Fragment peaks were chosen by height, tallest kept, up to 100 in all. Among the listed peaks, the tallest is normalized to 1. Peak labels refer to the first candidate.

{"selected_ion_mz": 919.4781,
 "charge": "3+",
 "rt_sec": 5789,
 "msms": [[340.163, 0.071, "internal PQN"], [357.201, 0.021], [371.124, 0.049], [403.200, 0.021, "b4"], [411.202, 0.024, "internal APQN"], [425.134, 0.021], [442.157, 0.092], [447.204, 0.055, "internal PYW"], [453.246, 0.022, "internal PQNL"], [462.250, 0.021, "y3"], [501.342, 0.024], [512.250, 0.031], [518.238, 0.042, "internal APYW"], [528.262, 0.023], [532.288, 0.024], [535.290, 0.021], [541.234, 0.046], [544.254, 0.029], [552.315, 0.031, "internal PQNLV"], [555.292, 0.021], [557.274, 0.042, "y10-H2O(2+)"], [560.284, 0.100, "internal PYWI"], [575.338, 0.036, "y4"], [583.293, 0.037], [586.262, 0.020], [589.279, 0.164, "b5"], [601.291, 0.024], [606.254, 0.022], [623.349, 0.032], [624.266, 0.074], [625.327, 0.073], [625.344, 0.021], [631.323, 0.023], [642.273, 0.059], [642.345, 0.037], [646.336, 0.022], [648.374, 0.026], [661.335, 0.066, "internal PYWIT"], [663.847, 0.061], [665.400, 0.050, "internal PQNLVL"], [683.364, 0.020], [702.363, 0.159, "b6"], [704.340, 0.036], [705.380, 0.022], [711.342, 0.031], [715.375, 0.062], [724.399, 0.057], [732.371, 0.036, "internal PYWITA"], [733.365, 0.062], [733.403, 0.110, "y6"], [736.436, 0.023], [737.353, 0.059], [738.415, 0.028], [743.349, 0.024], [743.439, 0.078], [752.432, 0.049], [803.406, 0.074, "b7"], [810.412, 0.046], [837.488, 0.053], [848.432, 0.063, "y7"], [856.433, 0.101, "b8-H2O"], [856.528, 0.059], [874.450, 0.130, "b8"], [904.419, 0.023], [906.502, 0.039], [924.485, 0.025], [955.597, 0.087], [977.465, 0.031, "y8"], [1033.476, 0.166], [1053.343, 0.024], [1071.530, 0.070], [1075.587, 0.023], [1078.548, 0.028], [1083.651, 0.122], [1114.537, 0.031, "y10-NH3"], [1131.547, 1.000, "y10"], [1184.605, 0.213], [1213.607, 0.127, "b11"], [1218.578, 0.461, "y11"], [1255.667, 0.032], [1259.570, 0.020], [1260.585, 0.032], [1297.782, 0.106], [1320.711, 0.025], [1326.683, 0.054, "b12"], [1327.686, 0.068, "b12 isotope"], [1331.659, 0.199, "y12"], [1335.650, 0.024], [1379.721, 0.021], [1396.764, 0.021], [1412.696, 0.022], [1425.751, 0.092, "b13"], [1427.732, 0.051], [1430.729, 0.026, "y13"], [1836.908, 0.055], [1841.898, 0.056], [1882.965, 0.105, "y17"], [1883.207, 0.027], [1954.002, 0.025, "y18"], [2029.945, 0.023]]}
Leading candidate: AAPYWITAPQNLVLSPGEDGTLIC(+71.04)R
Match probability: 99%
Modified residues: propionamide on C24 | Elemental formula: C124H194N32O37S | Calculated monoisotopic mass: 2755.4003 Da | Mass error: +4.4 ppm | Intensity explained: 55% | Bond coverage: 15 of 24 | Organism: Homo sapiens | Residues whose order the peaks leave open: A1-Y4, P9-N11, P16-G17, G20-T21, I23-R25

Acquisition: Organism: Homo sapiens. Sample conditions: material: cerebral cortex; clinical group: Alzheimer disease; extract: sarkosyl-insoluble fraction. Proteolytic enzyme: trypsin. The experiment used timsTOF Pro as its mass spectrometer.